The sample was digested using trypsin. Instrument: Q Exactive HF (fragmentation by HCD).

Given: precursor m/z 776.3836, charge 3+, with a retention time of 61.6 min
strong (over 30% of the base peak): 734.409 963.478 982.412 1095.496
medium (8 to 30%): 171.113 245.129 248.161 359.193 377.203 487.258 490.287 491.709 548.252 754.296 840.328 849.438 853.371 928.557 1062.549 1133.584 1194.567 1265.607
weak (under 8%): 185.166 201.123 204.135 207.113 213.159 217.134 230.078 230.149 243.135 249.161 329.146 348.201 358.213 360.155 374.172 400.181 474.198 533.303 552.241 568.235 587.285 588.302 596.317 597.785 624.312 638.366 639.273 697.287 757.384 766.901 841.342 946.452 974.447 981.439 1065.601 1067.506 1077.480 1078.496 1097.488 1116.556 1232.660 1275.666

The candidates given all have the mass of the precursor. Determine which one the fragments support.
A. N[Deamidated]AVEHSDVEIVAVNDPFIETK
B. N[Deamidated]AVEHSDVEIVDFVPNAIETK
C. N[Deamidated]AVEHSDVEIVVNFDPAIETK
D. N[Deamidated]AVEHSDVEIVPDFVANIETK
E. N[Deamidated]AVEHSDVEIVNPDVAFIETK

Choice A (N[Deamidated]AVEHSDVEIVAVNDPFIETK).

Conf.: 95%
Assignments: 248.161 -> y2, 377.203 -> y3, 490.287 -> y4, 734.409 -> y6, 849.438 -> y7, 963.478 -> y8, 1062.549 -> y9, 1133.584 -> y10, 1232.660 -> y11, 552.241 -> b5, 639.273 -> b6, 754.296 -> b7, 853.371 -> b8, 982.412 -> b9, 491.709 -> b9++, 1095.496 -> b10, 548.252 -> b10++, 1194.567 -> b11, 597.785 -> b11++, 1265.607 -> b12, 230.149 -> y2-H2O, 359.193 -> y3-H2O, 946.452 -> y8-NH3, 1116.556 -> y10-NH3, 1077.480 -> b10-H2O, 1067.506 -> a10, 171.113 -> int. AV, 185.166 -> int. IV-CO, 213.159 -> int. IV, 217.134 -> int. PF-CO, 230.078 -> int. ND, 243.135 -> int. EI, 245.129 -> int. PF, 329.146 -> int. VND, 358.213 -> int. PFI, 360.155 -> int. DPF, 400.181 -> int. AVND, 474.198 -> int. NDPF, 487.258 -> int. PFIE, 588.302 -> int. PFIET